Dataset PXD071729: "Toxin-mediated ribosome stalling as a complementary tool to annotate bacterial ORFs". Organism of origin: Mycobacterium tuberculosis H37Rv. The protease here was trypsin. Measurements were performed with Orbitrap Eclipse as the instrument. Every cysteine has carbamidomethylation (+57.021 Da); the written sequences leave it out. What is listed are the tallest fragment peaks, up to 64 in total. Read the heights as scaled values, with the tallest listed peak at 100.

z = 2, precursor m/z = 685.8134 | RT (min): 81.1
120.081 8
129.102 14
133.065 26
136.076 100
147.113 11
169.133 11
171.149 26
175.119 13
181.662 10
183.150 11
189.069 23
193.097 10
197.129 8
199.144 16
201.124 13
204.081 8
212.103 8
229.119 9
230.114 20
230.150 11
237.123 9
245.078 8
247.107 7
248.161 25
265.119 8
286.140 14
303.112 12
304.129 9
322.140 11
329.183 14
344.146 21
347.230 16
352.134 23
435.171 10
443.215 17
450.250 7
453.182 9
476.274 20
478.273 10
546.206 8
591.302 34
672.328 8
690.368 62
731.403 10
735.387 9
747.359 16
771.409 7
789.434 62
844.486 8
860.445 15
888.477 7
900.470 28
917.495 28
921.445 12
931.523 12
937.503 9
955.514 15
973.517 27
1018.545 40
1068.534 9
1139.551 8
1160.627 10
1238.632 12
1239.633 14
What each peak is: y1 = 175.119, y4 = 478.273, y7 = 735.387, y9 = 921.445, y11 = 1139.551, b3 = 303.112, a2 = 204.081, imm F = 120.081
Proposed sequence: CAAFDAAADGFVR (very likely, 90%)
Calculated monoisotopic mass: 1369.6085 Da | Precursor error: +2.7 ppm | Share of listed intensity explained: 7% | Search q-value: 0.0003 | Protein match: Phenolphthiocerol/phthiocerol polyketide synthase subunit B (ppsB, P9WQE5) | Residues whose order the peaks leave open: C1-A2, D5-A6, A7-D9, G10-V12
Probably mixed in: MGYTQVVDEVTK (2+), giving y1 = 147.113, b2 = 189.069, y2 = 248.161, y3 = 347.230, b3 = 352.134, b4 = 453.182, y4 = 476.274, y5 = 591.302, y6 = 690.368, y7 = 789.434, y8 = 917.495, y9 = 1018.545, y11 = 1238.632